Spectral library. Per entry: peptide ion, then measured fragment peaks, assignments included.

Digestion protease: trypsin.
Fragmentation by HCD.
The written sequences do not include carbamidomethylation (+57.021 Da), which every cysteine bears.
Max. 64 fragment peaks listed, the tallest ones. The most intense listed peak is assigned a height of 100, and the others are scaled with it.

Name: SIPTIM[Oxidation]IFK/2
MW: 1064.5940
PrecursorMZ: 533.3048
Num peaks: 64
74.061 4 immonium T
84.045 9
84.081 20 immonium K-NH3
86.061 5
86.097 100 immonium L/I
87.056 7
89.060 5
97.261 21
101.071 4
102.055 3
110.071 11
115.087 3
117.102 4
119.049 3
120.081 36 immonium F
128.106 4
129.102 20 y1-H2O
130.065 20
130.086 8 y1-NH3
136.075 12
147.113 13 y1
159.091 4
167.056 3
169.096 3
170.059 3
171.112 14 internal-PT-CO
173.128 87 a2
175.119 15
185.165 5
199.108 9 internal-PT
199.180 4
201.123 13 b2
205.097 3
215.138 3 internal-TI
225.043 3
228.135 3
239.095 9
261.126 4 internal-IM[Oxidation]
272.174 4
294.180 8 y2
308.807 15
320.124 5
325.811 4
326.818 5
370.728 13
395.229 3
401.245 10 y7-CH4SO(2+)
433.246 32 y7(2+)
459.226 14 internal-PTIM[Oxidation]
460.721 8
554.298 4 y4
572.306 4 internal-PTIM[Oxidation]I
589.350 3
603.381 3 y5-CH4SO
604.388 3
667.379 10 y5
668.391 3
704.426 10 y6-CH4SO
736.397 3
768.425 11 y6
778.413 3
801.477 12
865.479 9 y7
866.471 3
ID confidence: 0.99

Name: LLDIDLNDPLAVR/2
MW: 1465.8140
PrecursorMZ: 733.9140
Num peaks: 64
101.071 12
110.072 18
112.076 17
120.081 31
129.102 27
130.065 24
136.076 52
143.118 4
147.113 7
159.092 10
170.060 7
173.128 15
175.119 31 y1
183.149 27 internal-PL-CO
185.165 56
197.128 4
199.180 60 a2
200.139 11 internal-LN-CO
201.123 31 internal-LD-CO
211.143 11 internal-PL
213.160 23
226.119 8
227.175 32 b2
228.134 8 internal-LN
229.117 15 internal-LD
231.096 13
233.131 10
235.145 8
244.129 4
278.115 4
342.202 58 b3
344.146 12 internal-DID
345.140 18
345.223 4 y3
389.181 8
409.220 4
411.217 4
424.224 4
427.288 9
457.228 13 internal-LDID
458.225 7
555.360 100 y5
570.311 8 b5
652.301 9
653.318 4
661.364 4
670.386 7 y6
727.452 4
728.084 4
728.407 8
748.392 9
780.391 8
784.431 36 y7
789.889 6
847.434 8
895.458 26
897.513 35 y8
1008.544 25
1012.540 56 y9
1067.006 7
1125.617 15 y10
1136.619 6
1207.653 9
1240.654 40 y11
ID confidence: 0.99